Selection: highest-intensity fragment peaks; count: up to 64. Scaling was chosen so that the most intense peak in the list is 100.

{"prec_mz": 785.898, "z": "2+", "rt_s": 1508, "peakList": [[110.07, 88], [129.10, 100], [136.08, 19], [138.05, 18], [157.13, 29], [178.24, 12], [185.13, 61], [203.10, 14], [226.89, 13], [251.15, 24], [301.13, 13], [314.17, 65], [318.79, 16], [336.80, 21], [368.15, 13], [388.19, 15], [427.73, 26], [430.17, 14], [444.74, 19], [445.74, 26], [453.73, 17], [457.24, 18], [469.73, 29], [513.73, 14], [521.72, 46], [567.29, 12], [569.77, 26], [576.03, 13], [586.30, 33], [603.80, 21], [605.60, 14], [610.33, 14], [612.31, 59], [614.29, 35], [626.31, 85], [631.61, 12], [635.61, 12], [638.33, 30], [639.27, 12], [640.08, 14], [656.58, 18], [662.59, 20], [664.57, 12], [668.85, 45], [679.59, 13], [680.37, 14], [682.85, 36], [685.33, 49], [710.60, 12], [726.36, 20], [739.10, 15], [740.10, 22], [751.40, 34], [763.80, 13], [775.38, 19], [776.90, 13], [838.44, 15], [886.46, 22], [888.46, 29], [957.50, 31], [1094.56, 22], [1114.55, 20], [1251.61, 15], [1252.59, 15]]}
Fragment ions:
457.24  y4
886.46  y8
957.50  y9
1094.56  y10
185.13  b2
314.17  b3
614.29  b5
685.33  b6
1114.55  b10
1251.61  b11
626.31  b11++
682.85  b12++
726.36  b13++
157.13  a2
586.30  a5
368.15  TEH internal
430.17  EYH internal
110.07  imm. H
136.08  imm. Y
Potential peptides:
1. LAEYHAKATEHLST [99%]
Modified residues: none
Calculated mass: 1569.7787 Da
Share of listed intensity explained: 41%
Cleavages seen: 9 of 13
Organism: Homo sapiens
Neutral mass: 1569.781 Da
Residues the ladder does not order: L1-A2, K7-E10

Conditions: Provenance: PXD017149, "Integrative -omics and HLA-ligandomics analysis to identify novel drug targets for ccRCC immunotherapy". Derived from Homo sapiens. The sample: material: tumor tissue; clinical group: clear cell renal cell carcinoma; extract: HLA class II peptides (Tü39 and L243 immunoprecipitation). Which protease was used? None; the peptides were measured undigested. Instrument used: LTQ Orbitrap. Fragmentation used: HCD.